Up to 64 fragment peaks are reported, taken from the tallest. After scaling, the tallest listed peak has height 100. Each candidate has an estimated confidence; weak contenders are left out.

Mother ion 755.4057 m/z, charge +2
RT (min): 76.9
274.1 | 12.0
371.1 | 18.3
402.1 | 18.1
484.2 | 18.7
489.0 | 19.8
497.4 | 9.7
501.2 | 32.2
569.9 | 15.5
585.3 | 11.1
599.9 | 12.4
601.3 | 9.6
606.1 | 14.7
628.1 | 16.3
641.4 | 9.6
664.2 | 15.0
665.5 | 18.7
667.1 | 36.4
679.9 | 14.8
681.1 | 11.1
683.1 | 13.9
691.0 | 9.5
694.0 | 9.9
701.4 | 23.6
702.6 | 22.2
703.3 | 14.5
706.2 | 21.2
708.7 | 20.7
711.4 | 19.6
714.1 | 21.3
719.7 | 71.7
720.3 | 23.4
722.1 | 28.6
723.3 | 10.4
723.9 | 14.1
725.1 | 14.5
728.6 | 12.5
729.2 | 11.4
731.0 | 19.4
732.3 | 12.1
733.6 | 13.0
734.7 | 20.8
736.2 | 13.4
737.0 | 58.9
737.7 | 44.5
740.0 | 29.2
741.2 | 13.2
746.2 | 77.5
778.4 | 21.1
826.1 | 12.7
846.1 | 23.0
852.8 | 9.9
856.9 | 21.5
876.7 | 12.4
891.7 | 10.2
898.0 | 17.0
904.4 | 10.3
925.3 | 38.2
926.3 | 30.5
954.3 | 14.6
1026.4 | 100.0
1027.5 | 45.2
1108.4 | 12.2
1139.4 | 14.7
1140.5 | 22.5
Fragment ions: 274.1 y2, 371.1 b4, 402.1 y3, 484.2 b5, 501.2 y4, 585.3 b6, 664.2 y5, 732.3 b7, 746.2 prec-H2O²⁺, 778.4 y6, 925.3 y7, 1026.4 y8, 1027.5 y8+i, 1108.4 b10, 1139.4 y9
ID: IGEALTFNYVQVR [99%]
Error: -1.2 ppm
Intensity explained: 32%
Backbone bonds with an ion: 8 of 12
Stretches of unproven order: I1-A4, V12-R13

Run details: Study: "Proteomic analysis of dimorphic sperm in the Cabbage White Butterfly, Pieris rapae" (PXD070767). The biological source of the sample is Pieris rapae rapae. Sample details: health: wild-caught adult male. Proteins were proteolysed with trypsin. Peptides were fragmented with CID and the spectra were recorded on Orbitrap Fusion Lumos. The fragment scans are low resolution (about ±0.5 m/z).